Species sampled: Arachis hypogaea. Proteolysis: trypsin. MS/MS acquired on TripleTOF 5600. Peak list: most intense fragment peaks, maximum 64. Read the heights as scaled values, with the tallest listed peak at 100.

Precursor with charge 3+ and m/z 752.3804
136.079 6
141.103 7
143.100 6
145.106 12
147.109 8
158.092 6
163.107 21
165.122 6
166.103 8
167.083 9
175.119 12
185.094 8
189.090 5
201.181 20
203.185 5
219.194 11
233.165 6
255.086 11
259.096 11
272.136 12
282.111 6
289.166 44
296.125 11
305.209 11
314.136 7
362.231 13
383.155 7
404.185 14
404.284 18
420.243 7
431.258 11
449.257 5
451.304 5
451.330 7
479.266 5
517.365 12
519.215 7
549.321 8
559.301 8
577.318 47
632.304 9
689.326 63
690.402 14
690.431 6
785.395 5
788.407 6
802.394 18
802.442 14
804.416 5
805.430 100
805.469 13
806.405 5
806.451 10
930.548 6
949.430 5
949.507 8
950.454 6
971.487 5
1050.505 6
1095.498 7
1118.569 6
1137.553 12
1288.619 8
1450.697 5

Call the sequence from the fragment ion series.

A precursor at m/z 752.3804 with charge 3+ means a neutral mass of 2254.119 Da.

y ladder (C-terminus first), start = water + proton (19.018):
y1 175.119: +156.101 = R
y2 289.166: +114.047 = N
y3 404.185: +115.019 = D
y4 519.215: +115.030 = D
y5 632.304: +113.089 = L/I
y6 689.326: +57.022 = G
y7 802.394: +113.068 = L/I
y9 1050.505: +248.111 = a gap, perhaps F + T
y10 1137.553: +87.048 = S
y ion 1450.697: +313.144 = a stretch of undetermined residues
From the last y ion up to MH+: 804.43 = a stretch of undetermined residues

The b ladder begins at 1.007 (a proton) and is read from the N-terminus:
b1 362.231: +361.224 = G with the terminal +304.21
b3 577.318: +215.087 = a gap, perhaps N + T, or Q + S
b4 690.402: +113.084 = L/I
b5 805.430: +115.028 = D
b ion 1118.569: +313.139 = a stretch of undetermined residues

Reading, N- to C-terminus: [iTRAQ8plex]-G<gap 215.087>LD<gap 313.139>S<gap 248.111>LGLDDNR (unresolved stretches are given as masses). Mass does not tell L from I, so L stands for either.

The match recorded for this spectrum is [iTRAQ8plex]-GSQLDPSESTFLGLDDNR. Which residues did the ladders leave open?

The gap of 215.087 is SQ, calculated 215.091.
The gap of 313.139 is PSE, calculated 313.127.
The gap of 248.111 is TF, calculated 248.116.
Whole peptide: calculated 2254.102 Da, measured 2254.119.

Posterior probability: 99%
Ions assigned:
mz,ion
805.430,b5
689.326,y6
577.318,b3
289.166,y2
802.394,y7
690.402,b4
404.185,y3
362.231,b1
175.119,y1
1137.553,y10
272.136,y2-NH3
296.125,int. PSE-H2O
431.258,b2-H2O
632.304,y5
167.083,int. PS-H2O
185.094,int. PS
1288.619,b10-H2O
549.321,a3
314.136,int. PSE
519.215,y4
788.407,b5-NH3
1050.505,y9
1118.569,b8
158.092,y1-NH3
1450.697,y13